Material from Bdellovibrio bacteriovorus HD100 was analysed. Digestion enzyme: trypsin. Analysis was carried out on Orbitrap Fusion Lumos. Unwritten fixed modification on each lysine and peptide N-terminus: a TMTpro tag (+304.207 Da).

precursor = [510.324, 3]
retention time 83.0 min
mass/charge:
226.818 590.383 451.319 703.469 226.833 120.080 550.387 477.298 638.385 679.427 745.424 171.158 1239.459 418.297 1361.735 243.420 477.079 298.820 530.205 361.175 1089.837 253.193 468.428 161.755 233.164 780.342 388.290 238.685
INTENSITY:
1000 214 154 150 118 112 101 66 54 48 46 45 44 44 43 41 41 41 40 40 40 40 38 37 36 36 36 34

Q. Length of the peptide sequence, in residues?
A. The peptide is 8 residues long.

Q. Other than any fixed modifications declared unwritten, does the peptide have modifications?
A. Modifications to report: none.

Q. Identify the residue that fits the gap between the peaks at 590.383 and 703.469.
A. The interval measures 113.086 and matches leucine or isoleucine (L/I), residue mass 113.084.

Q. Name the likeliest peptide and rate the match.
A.
1. TALLFEVK	99%

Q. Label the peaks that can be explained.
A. 120.080 [imm. F], 451.319 [y1], 477.298 [b2], 550.387 [y2], 590.383 [b3], 679.427 [y3], 703.469 [b4]

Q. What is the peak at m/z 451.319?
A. Ion: y1. m/z: 451.319. Corresponds to the last residue (K), charge 1+.

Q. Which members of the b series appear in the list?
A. b2, b3 and b4.